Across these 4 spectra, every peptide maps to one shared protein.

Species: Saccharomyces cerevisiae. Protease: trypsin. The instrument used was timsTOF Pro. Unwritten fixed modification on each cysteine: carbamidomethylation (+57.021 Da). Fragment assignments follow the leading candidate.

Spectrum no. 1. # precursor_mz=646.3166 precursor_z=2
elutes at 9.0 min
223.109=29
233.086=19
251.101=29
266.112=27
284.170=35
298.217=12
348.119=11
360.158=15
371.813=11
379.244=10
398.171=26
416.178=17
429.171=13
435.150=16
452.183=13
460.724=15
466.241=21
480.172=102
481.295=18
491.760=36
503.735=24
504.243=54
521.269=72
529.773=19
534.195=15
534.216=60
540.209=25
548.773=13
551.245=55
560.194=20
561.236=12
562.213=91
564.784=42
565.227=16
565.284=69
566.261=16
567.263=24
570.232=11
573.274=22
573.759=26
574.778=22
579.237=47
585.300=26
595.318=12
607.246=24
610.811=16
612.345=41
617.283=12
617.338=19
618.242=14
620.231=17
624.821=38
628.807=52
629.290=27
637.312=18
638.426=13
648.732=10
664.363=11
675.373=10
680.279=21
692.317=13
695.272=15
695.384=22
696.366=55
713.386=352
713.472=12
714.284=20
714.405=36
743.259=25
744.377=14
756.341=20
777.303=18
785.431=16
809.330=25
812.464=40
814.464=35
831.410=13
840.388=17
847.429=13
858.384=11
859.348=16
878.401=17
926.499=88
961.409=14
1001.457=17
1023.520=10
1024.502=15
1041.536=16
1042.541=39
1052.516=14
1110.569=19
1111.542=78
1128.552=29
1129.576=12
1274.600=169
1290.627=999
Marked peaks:
713.39  y6
480.17  b4
562.21  b5-NH3
926.50  y8
1111.54  y10-NH3
521.27  y9^2+
551.25  a5
696.37  y6-NH3
579.24  b5
564.78  y10^2+
612.35  y5
812.46  y7
284.17  y2
223.11  a2
251.10  b2
1128.55  y10
573.27  b10^2+
695.38  y6-H2O
680.28  b6
466.24  internal NTLH
1110.57  y10-H2O
777.30  b7-NH3
637.31  prec-H2O^2+
416.18  internal SDNV
1041.54  y9
1024.50  y9-NH3
561.24  b5-H2O
595.32  y5-NH3
348.12  b3-H2O
379.24  y3-H2O
1023.52  y9-H2O
What it could be:
1. YSDNVTNTLHK (high)

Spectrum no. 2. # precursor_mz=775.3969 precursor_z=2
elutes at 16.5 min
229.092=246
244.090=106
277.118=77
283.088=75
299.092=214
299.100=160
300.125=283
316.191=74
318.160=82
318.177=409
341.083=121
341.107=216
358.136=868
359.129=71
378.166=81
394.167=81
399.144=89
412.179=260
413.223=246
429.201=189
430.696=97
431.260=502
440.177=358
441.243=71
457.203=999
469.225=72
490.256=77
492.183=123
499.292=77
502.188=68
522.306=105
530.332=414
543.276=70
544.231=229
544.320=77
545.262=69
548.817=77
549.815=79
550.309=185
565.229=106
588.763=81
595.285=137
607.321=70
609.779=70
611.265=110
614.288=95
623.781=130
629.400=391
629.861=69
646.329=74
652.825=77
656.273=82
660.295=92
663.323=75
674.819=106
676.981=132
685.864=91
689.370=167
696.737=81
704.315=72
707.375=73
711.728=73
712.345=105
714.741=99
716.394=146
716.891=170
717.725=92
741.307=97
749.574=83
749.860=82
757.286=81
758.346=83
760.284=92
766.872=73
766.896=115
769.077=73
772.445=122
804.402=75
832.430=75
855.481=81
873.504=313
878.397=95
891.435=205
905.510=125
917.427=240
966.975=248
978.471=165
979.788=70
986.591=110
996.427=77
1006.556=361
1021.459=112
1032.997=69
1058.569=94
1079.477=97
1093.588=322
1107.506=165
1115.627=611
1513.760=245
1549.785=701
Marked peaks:
457.20  b4
358.14  b3
1549.79  prec
431.26  y4
530.33  y5
318.18  y3
629.40  y6
1006.56  y9
440.18  b4-NH3
1093.59  y10
229.09  b2
544.23  b5
341.11  b3-NH3
905.51  y8
378.17  internal TEF
What it could be:
1. NNEVSTEFVVINGK (high)

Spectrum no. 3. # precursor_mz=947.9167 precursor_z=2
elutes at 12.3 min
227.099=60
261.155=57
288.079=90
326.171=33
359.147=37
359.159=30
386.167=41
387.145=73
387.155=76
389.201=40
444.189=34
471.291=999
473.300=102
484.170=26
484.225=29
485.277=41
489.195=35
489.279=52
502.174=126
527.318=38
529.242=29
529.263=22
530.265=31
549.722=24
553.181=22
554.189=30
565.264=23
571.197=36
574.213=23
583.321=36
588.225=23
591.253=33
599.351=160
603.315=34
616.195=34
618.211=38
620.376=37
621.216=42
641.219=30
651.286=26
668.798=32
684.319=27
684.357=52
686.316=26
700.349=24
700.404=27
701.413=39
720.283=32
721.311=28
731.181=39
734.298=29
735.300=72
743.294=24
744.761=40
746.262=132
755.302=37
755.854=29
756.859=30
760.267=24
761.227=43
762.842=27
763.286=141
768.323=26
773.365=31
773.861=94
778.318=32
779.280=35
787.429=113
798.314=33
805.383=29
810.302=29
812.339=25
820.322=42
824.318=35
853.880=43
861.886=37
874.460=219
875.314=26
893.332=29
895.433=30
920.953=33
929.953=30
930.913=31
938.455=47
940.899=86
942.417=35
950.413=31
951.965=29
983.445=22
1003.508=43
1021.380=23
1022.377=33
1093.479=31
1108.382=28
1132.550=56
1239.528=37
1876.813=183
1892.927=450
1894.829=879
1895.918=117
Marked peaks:
471.29  y4
1894.83  prec
874.46  y8
599.35  y5
763.29  b7
746.26  b7-NH3
502.17  b5
787.43  y7
288.08  b3
387.16  b4
261.16  y2
1132.55  y10
1003.51  y9
861.89  y15^2+
700.40  y6
875.31  b8-NH3
484.17  b5-H2O
1021.38  b9
What it could be:
1. DGDVDNFEESSTQPINK (high)

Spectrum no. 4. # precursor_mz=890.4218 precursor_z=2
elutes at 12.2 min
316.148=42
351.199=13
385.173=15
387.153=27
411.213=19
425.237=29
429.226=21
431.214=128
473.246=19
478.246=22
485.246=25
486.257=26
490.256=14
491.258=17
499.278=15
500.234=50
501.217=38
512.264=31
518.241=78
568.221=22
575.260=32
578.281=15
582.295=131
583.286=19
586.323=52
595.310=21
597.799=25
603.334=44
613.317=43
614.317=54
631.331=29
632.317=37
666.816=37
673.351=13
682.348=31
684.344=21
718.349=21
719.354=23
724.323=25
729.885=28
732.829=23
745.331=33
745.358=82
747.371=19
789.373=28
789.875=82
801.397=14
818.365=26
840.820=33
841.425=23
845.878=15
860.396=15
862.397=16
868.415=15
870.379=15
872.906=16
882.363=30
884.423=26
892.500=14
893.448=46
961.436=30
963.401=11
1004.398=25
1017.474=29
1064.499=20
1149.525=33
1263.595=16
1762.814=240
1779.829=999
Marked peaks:
1779.83  prec
582.30  y5
431.21  b4
745.36  y6
518.24  b5
500.23  b5-H2O
603.33  a6
613.32  b6-H2O
316.15  internal LDS
666.82  y12-NH3^2+
1149.53  y10
575.26  y10^2+
961.44  y8
631.33  b6
1017.47  b10-H2O
789.37  y14^2+
485.25  y4
724.32  y13-NH3^2+
732.83  y13^2+
718.35  b7
860.40  y7
801.40  b8-H2O
What it could be:
1. TTLDSLSTTDYPNSHK (high)

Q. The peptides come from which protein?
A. Chitin synthase 3 (CHS3, P29465).

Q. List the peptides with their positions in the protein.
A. DGDVDNFEESSTQPINK (137-153), NNEVSTEFVVINGK (237-250), TTLDSLSTTDYPNSHK (670-685), YSDNVTNTLHK (935-945).

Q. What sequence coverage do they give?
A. 5% coverage, from 58 of 1165 residues.